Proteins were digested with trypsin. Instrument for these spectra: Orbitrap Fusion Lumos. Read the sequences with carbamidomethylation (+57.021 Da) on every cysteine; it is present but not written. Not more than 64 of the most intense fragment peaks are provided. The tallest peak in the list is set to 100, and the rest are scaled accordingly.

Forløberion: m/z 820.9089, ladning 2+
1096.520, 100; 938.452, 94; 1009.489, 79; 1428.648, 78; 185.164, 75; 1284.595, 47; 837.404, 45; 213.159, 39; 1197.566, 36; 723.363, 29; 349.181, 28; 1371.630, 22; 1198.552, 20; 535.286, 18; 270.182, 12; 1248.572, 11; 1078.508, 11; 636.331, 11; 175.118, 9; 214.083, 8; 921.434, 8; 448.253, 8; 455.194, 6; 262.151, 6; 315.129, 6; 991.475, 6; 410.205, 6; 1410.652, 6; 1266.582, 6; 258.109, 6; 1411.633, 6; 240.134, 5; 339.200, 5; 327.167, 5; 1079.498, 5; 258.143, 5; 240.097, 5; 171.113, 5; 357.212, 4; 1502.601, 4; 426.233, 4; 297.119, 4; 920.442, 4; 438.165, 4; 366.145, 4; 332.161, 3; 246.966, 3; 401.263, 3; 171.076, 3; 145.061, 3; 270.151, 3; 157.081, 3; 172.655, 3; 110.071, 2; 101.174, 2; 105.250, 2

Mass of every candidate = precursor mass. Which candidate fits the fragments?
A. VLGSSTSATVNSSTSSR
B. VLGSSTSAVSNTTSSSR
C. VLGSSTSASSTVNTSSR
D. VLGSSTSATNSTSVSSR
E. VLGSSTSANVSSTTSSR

Choice D, VLGSSTSATNSTSVSSR. b and y ion matches: 14 for A, 13 for B, 13 for C, 18 for D and 13 for E.

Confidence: almost certain, 99%
Fragment annotation: 1096.520 y_11, 938.452 y_9, 1009.489 y_10, 1428.648 y_15, 185.164 a_2, 1284.595 y_13, 837.404 y_8, 213.159 b_2, 1197.566 y_12, 723.363 y_7, 349.181 y_3, 1371.630 y_14, 535.286 y_5, 270.182 b_3, 1078.508 y_11-H2O, 636.331 y_6, 175.118 y_1, 921.434 y_9-NH3, 448.253 y_4, 262.151 y_2, 991.475 y_10-H2O, 410.205 y_8-H2O++, 1410.652 y_15-H2O, 1266.582 y_13-H2O, 1411.633 y_15-NH3, 240.134 internal-LGS-H2O, 339.200 b_4-H2O, 1079.498 y_11-NH3, 258.143 internal-LGS, 171.113 internal-LG, 357.212 b_4, 426.233 b_5-H2O, 920.442 y_9-H2O, 145.061 internal-GS